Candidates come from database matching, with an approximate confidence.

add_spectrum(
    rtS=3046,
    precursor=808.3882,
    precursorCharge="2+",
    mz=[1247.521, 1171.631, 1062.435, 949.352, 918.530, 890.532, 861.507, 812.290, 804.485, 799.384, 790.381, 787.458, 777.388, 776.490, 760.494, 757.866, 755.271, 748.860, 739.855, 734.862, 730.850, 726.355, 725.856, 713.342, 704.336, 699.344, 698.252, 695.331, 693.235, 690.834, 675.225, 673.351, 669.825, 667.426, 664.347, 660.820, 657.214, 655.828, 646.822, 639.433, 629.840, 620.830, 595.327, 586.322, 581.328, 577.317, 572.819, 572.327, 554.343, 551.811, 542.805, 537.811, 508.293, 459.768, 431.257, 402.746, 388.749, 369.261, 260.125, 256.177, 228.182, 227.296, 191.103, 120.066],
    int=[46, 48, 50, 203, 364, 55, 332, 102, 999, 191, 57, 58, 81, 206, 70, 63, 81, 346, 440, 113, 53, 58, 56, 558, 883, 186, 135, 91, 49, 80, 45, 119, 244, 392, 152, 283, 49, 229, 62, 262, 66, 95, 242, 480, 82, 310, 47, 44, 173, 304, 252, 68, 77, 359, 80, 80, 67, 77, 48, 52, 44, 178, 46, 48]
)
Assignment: RVLGQLHGGPSSC[Methylthio]SAT
Estimated confidence: 99%
Modified residues: methylthio (MMTS) blocking on C13 | Precursor mass error: +0.7 ppm | Cleavages seen: 13 of 15 | Observed mass: 1614.762 Da | Peptide ends: one end was not made by the enzyme | Stretches of unproven order: R1-V2, G4-Q5
Fragment matches: y1+ at 120.07, y2+ at 191.10, a2+ at 228.18, b2+ at 256.18, y3-H2O+ at 260.13, b3+ at 369.26, b8++ at 431.26, b9++ at 459.77, b10++ at 508.29, b11-H2O++ at 542.81, b11++ at 551.81, b5+ at 554.34, b12-H2O++ at 586.32, b12++ at 595.33, a6+ at 639.43, b13-H2O++ at 660.82, b6+ at 667.43, b13++ at 669.83, y7+ at 698.25, b14-H2O++ at 704.34, b14++ at 713.34, b15-H2O++ at 739.86, b15++ at 748.86, y8+ at 755.27, a7+ at 776.49, b7-NH3+ at 787.46, precursor-H2O++ at 799.38, b7+ at 804.49, y9+ at 812.29, b8+ at 861.51, a9+ at 890.53, b9+ at 918.53, y10+ at 949.35, y11+ at 1062.44, b12-H2O+ at 1171.63, y13+ at 1247.52

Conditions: The biological source of the sample is Arabidopsis thaliana. Sample details: strain: Col-0; material: seedlings, 7-day-old; extract: streptavidin pull-down of biotinylated proteins, on-bead trypsin digest. Proteins were subjected to digestion with trypsin. Spectra were recorded on Orbitrap Exploris 480 using HCD fragmentation.